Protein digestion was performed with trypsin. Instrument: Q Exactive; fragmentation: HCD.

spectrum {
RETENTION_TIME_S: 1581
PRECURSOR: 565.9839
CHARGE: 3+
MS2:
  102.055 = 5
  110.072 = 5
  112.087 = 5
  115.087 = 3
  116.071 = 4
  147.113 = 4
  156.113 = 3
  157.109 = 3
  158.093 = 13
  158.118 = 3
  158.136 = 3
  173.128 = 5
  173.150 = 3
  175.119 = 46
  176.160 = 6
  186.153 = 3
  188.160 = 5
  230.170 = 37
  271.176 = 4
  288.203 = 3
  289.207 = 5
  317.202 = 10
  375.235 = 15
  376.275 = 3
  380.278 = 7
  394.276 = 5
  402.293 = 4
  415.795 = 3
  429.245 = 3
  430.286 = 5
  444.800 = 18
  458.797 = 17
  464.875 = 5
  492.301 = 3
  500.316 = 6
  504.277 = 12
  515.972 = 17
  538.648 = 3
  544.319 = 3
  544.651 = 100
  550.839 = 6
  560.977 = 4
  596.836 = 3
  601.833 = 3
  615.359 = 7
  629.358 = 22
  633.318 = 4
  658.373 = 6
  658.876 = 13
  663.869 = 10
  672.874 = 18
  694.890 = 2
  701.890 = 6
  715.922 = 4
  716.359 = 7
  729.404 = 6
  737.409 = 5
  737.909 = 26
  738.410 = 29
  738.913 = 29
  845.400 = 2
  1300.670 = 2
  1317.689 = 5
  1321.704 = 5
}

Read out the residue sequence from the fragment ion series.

The precursor is at m/z 565.9839, its charge is 3+, and its neutral mass is 1694.930 Da.

Start at 19.018 (water plus a proton) and follow the y series from the C-terminus:
y1 175.119: +156.101 = R
y2 288.203: +113.084 = L/I
y3 375.235: +87.032 = S
y4 504.277: +129.042 = E
y5 633.318: +129.041 = E
Whole peptide (MH+) minus the last y ion: 1062.62 = residues not identified by this step

Series: b; read from: N-terminus; start: a proton (1.007):
b1 317.202: +316.195 = S with the terminal +229.16
b2 430.286: +113.084 = L/I
b? 1321.704: +891.418 = residues not identified by this step
Remainder from the last b ion to MH+ minus water: 356.22 = residues not identified by this step

Joining the ladders at b 430.286 and y 633.318: 633.34 = residues not identified by this step

Partial sequence: (tmt)-SL<gap 633.34>EESLR. I and L are not distinguished.

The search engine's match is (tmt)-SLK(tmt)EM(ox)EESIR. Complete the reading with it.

- K(tmt)EM(ox): calculated 633.336, observed 633.34
Its calculated mass is 1694.928 Da, and the precursor gives 1694.930.

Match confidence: very strong, 99%
Matched peaks:
ion	m/z
imm. E	102.055
imm. R-NH3	112.087
y1-H2O	157.109
y1-NH3	158.093
y1	175.119
tag ion	230.170
y2-NH3	271.176
y2	288.203
a1	289.207
b1	317.202
y3	375.235
b3²⁺	394.276
a2	402.293
b2	430.286
b4²⁺	458.797
y4	504.277
precursor-CH4SO³⁺	544.651
b6²⁺	596.836
y5	633.318
y6-CH4SO	716.359
y7-CH4SO	845.400
b7	1321.704